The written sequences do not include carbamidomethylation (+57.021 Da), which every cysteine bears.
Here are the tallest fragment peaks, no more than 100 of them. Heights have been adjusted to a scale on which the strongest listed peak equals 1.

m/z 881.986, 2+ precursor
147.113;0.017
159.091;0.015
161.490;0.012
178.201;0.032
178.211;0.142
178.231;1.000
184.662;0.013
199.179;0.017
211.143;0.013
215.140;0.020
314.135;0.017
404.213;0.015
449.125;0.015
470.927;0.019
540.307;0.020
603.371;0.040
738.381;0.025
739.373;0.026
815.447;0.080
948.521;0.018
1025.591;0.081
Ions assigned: y1 (147.113), y5 (603.371), y7 (815.447), y9 (1025.591), b6 (738.381), b8 (948.521)
Best hit: KFESFVPIPDTLLEK
Estimated probability: 90%
Calculated mass: 1761.9553 Da; Intensity explained: 16%; Cleavages seen: 4 of 14; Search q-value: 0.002; Residues whose order the peaks leave open: K1-V6, P7-I8, P9-D10, T11-E14

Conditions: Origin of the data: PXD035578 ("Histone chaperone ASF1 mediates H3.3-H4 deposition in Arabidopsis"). Taxon: Arabidopsis thaliana. Experimental condition: strain: Col-0; method: IP-MS, 140 min gradient, Orbitrap. Digested with trypsin. Tandem mass spectra were obtained by HCD.